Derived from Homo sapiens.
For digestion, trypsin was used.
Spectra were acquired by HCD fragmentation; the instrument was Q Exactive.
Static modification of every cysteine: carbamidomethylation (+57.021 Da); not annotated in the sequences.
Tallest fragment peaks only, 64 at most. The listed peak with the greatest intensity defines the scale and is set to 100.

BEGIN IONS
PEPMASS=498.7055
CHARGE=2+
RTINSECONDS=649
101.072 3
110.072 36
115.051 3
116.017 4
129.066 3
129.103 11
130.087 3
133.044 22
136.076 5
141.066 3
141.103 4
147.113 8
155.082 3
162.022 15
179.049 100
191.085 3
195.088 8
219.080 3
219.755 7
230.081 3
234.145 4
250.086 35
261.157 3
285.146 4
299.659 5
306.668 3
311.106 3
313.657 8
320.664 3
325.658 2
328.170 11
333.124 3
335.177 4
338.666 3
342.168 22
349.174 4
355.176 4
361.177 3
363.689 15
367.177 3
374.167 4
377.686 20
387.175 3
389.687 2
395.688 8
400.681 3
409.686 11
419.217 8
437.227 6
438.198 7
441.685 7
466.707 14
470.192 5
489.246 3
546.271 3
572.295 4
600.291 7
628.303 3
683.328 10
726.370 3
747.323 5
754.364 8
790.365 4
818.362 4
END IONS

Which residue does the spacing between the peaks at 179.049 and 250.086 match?
Peak-to-peak difference 71.037; matches alanine (A), residue mass 71.037.

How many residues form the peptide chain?
It contains 7 residues.

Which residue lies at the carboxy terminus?
Cysteine, C.

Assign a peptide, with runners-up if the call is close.
HGK(gg)YM(ox)AC
Match confidence: 0.99

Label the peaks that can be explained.
179.049 y1, 250.086 y2, 195.088 b2, 437.227 b3, 600.291 b4, 747.323 b5, 374.167 b5++, 818.362 b6, 409.686 b6++, 333.124 y3-CH4SO, 419.217 b3-H2O, 683.328 b5-CH4SO, 754.364 b6-CH4SO, 400.681 b6-H2O++, 572.295 a4, 790.365 a6, 466.707 parent-CH4SO++, 191.085 internal M(ox)A-CO, 219.080 internal M(ox)A, 311.106 internal YM(ox), 110.072 immonium H, 133.044 immonium C(cam), 136.076 immonium Y